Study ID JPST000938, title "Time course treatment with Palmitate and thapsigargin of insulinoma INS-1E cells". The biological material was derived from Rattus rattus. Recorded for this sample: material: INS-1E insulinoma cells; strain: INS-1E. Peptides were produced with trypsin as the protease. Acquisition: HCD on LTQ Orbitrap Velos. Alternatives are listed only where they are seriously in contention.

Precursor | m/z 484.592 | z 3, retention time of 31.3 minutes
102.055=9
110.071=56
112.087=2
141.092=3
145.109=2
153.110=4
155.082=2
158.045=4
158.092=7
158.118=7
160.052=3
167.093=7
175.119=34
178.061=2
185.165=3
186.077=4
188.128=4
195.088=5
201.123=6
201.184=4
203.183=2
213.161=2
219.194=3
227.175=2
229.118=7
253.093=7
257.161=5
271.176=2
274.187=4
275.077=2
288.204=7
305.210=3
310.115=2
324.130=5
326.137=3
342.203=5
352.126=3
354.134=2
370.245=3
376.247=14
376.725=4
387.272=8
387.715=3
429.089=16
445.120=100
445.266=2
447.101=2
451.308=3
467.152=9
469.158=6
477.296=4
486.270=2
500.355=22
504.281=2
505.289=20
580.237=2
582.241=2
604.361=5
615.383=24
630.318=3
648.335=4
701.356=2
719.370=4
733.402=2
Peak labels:
- y1, 175.12
- b2, 505.29
- b1, 376.25
- imm(E), 102.06
- y2, 288.20
- y1-NH3, 158.09
- b3, 604.36
- y6, 648.34
- a2, 477.30
- y7, 719.37
- cleaved tag, 305.21
- y6-H2O, 630.32
- y7-H2O, 701.36
- imm(R-NH3), 112.09
- y4, 504.28
- y4-H2O, 486.27
- y2-NH3, 271.18
- b4, 733.40
Peptide call: [+304.2054]-AEVEAGSSELR
Conf.: 99%
Other candidates: none close
PTMs: an iTRAQ 8-plex tag on the N-terminus | Formula: C53[13C]7H102N17[15N]O23 | Calculated mass: 1450.7570 Da | Share of listed intensity explained: 25% | Bonds covered: 8 of 10 | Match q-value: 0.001 | Protein: Gasdermin domain containing 1 (Predicted), isoform CRA_a (Gsdmd, A6HS22) | Residues: 294-304 | Observed mass: 1450.754 Da | Order taken from the database: G6-S7, S8-E9